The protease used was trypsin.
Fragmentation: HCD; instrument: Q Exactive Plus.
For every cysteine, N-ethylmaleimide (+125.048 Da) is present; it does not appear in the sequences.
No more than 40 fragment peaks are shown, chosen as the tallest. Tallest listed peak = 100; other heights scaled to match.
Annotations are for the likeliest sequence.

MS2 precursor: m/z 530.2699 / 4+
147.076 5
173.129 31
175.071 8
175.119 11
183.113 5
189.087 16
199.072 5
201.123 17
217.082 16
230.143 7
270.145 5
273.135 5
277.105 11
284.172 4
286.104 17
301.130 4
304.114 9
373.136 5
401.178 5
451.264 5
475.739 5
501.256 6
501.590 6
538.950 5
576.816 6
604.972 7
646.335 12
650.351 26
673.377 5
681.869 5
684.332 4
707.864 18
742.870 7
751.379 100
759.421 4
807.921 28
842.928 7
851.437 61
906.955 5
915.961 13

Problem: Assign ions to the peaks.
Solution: 175.119 (y_1 +R) | 230.143 (y_3++ +QR) | 451.264 (y_7++) | 576.816 (y_9++ +NH) | 650.351 (y_10++ +F) | 707.864 (y_11++ +D) | 751.379 (y_12++ +S) | 501.256 (y_12+++) | 807.921 (y_13++ +I) | 538.950 (y_13+++) | 851.437 (y_14++ +S) | 915.961 (y_15++ +E) | 201.123 (b_2 +IS) | 742.870 (y_12-NH3++) | 842.928 (y_14-NH3++) | 906.955 (y_15-H2O++) | 183.113 (b_2-H2O) | 270.145 (b_3-H2O) | 173.129 (a_2) | 147.076 (internal-SS-CO) | 175.071 (internal-SS) | 189.087 (internal-SE-CO) | 199.072 (internal-SE-H2O) | 217.082 (internal-SE) | 286.104 (internal-SSE-H2O) | 304.114 (internal-SSE) | 501.590 (y_12+++ isotope)

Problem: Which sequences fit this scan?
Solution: ISSESISDFNHLSLEQRR (firm, 99%)

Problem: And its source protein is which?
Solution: Proteasome-associated protein ECM29 homolog (CG8858, Q9V677), residues 544 to 561.

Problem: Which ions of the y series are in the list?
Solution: y1, y3, y7, y9, y10, y11, y12, y13, y14 and y15.

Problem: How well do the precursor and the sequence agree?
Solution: The calculated m/z is 530.2698, so the error is +0.2 ppm.